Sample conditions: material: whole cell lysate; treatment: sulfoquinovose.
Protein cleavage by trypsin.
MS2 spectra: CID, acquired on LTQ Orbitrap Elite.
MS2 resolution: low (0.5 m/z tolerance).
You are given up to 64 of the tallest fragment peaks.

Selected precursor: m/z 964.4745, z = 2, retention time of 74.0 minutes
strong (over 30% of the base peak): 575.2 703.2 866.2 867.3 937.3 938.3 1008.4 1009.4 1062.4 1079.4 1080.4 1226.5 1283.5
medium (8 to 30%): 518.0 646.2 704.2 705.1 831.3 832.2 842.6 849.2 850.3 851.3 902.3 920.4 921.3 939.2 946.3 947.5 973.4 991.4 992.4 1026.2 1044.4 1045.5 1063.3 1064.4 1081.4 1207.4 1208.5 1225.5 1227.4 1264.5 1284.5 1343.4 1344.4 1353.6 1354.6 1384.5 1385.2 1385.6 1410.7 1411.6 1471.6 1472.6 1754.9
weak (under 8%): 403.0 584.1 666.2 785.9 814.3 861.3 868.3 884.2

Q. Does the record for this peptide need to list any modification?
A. No modification to report.

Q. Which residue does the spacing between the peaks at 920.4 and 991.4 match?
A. That is a gap of 71.0, so it matches alanine (A) (residue mass 71.0).

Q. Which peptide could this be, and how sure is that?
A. LLTESTGFAAAYGAGDLDR
Probability: 99%

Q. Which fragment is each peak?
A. 703.2 is y7, 937.3 is y9, 866.2 is y8, 1008.4 is y10, 1079.4 is y11, 938.3 is y9 isotope, 867.3 is y8 isotope, 1009.4 is y10 isotope, 1283.5 is y13, 575.2 is y5, 1226.5 is y12, 1080.4 is y11 isotope, 1062.4 is b11, 704.2 is y7 isotope, 1284.5 is y13 isotope, 1227.4 is y12 isotope, 1207.4 is b12-H2O, 646.2 is y6, 1225.5 is b12, 920.4 is b9, 1471.6 is y15, 1353.6 is b14, 1044.4 is b11-H2O, 902.3 is b9-H2O, 1063.3 is b11 isotope, 991.4 is b10, 973.4 is b10-H2O, 849.2 is b8 or y8-NH3, 1045.5 is b11-H2O isotope, 1410.7 is b15, 1384.5 is y14, 831.3 is b8-H2O, 1264.5 is b13-H2O, 1472.6 is y15 isotope, 921.3 is b9 isotope, 518.0 is y4, 1411.6 is b15 isotope, 403.0 is y3

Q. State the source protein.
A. L-threonine aldolase (A4U53_05235, A0A179BHE7, Rhizobium leguminosarum), residues 19 to 37; the same sequence is also encoded elsewhere (other genes: 9).

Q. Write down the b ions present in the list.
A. b9, b10, b11, b12, b14 and b15.

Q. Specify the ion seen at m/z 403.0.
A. That's y3 at m/z 403.0, in other words the last 3 residues (LDR), charge 1+.